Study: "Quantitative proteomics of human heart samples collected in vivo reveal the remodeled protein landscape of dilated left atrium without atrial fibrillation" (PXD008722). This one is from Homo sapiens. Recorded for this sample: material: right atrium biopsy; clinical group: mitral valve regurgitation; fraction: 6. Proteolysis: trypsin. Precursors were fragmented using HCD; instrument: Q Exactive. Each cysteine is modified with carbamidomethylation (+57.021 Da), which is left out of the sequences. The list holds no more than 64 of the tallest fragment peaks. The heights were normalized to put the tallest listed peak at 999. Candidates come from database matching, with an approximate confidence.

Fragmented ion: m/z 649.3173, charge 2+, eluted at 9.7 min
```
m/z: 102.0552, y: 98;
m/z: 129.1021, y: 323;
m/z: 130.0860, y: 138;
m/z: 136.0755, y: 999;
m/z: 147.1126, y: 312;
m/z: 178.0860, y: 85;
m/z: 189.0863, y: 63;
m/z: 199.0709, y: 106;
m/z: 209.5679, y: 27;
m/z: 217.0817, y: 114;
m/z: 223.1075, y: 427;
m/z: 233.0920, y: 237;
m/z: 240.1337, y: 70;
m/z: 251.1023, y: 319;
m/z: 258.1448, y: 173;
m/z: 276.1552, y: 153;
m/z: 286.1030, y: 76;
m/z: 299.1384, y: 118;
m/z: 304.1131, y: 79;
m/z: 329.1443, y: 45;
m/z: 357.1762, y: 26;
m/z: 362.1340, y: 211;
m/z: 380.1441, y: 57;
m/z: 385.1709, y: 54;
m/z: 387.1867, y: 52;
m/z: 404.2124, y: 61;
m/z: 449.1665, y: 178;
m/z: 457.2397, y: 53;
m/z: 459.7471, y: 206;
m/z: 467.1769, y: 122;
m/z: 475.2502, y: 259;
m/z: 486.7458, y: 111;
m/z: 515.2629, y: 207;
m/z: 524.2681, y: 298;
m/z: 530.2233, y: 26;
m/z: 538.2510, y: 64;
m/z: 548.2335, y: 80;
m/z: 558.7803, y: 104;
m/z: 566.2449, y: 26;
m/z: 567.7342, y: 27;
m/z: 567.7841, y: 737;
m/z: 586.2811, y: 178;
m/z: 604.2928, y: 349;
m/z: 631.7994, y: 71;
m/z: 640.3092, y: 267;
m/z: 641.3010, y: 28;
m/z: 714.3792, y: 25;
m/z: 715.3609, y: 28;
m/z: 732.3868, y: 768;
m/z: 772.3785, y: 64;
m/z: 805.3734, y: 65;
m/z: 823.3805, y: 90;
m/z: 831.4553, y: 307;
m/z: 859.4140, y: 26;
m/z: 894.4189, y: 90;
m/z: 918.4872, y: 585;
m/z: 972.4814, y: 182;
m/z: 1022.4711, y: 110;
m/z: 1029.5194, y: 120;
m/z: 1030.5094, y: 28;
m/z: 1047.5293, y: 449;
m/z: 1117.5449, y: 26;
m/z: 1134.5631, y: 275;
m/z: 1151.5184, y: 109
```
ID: YSESVKEAQEK (prob. 0.99)
Modified residues: none
Calculated monoisotopic mass: 1296.6198 Da
Precursor mass error: +0.2 ppm
Share of listed intensity explained: 92%
Bond coverage: 10 of 10
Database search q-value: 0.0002
Protein: Tropomyosin beta chain (TPM2, P07951)
Species: Homo sapiens
Measured neutral mass: 1296.620 Da
Residues whose order the peaks leave open: none
Annotated peaks:
```
m/z: 102.0552, y: 98, assignment: immonium E;
m/z: 129.1021, y: 323, assignment: y1-H2O;
m/z: 130.0860, y: 138, assignment: y1-NH3;
m/z: 136.0755, y: 999, assignment: immonium Y;
m/z: 147.1126, y: 312, assignment: y1;
m/z: 178.0860, y: 85, assignment: unknown;
m/z: 189.0863, y: 63, assignment: internal SE-CO;
m/z: 199.0709, y: 106, assignment: internal SE-H2O;
m/z: 209.5679, y: 27, assignment: unknown;
m/z: 217.0817, y: 114, assignment: internal SE;
m/z: 223.1075, y: 427, assignment: a2;
m/z: 233.0920, y: 237, assignment: b2-H2O;
m/z: 240.1337, y: 70, assignment: unknown;
m/z: 251.1023, y: 319, assignment: b2;
m/z: 258.1448, y: 173, assignment: y2-H2O;
m/z: 276.1552, y: 153, assignment: y2;
m/z: 286.1030, y: 76, assignment: internal SES-H2O;
m/z: 299.1384, y: 118, assignment: unknown;
m/z: 304.1131, y: 79, assignment: internal SES;
m/z: 329.1443, y: 45, assignment: internal EAQ;
m/z: 357.1762, y: 26, assignment: unknown;
m/z: 362.1340, y: 211, assignment: b3-H2O;
m/z: 380.1441, y: 57, assignment: b3;
m/z: 385.1709, y: 54, assignment: unknown;
m/z: 387.1867, y: 52, assignment: y3-NH3;
m/z: 404.2124, y: 61, assignment: y3;
m/z: 449.1665, y: 178, assignment: b4-H2O;
m/z: 457.2397, y: 53, assignment: y4-H2O;
m/z: 459.7471, y: 206, assignment: y8++;
m/z: 467.1769, y: 122, assignment: b4;
m/z: 475.2502, y: 259, assignment: y4;
m/z: 486.7458, y: 111, assignment: unknown;
m/z: 515.2629, y: 207, assignment: y9-H2O++;
m/z: 524.2681, y: 298, assignment: y9++;
m/z: 530.2233, y: 26, assignment: unknown;
m/z: 538.2510, y: 64, assignment: a5;
m/z: 548.2335, y: 80, assignment: b5-H2O;
m/z: 558.7803, y: 104, assignment: y10-H2O++;
m/z: 566.2449, y: 26, assignment: b5;
m/z: 567.7342, y: 27, assignment: unknown;
m/z: 567.7841, y: 737, assignment: y10++;
m/z: 586.2811, y: 178, assignment: y5-H2O;
m/z: 604.2928, y: 349, assignment: y5;
m/z: 631.7994, y: 71, assignment: unknown;
m/z: 640.3092, y: 267, assignment: precursor-H2O++;
m/z: 641.3010, y: 28, assignment: unknown;
m/z: 714.3792, y: 25, assignment: y6-H2O;
m/z: 715.3609, y: 28, assignment: y6-NH3;
m/z: 732.3868, y: 768, assignment: y6;
m/z: 772.3785, y: 64, assignment: unknown;
m/z: 805.3734, y: 65, assignment: b7-H2O;
m/z: 823.3805, y: 90, assignment: b7;
m/z: 831.4553, y: 307, assignment: y7;
m/z: 859.4140, y: 26, assignment: unknown;
m/z: 894.4189, y: 90, assignment: b8;
m/z: 918.4872, y: 585, assignment: y8;
m/z: 972.4814, y: 182, assignment: unknown;
m/z: 1022.4711, y: 110, assignment: b9;
m/z: 1029.5194, y: 120, assignment: y9-H2O;
m/z: 1030.5094, y: 28, assignment: y9-NH3;
m/z: 1047.5293, y: 449, assignment: y9;
m/z: 1117.5449, y: 26, assignment: y10-NH3;
m/z: 1134.5631, y: 275, assignment: y10;
m/z: 1151.5184, y: 109, assignment: b10
```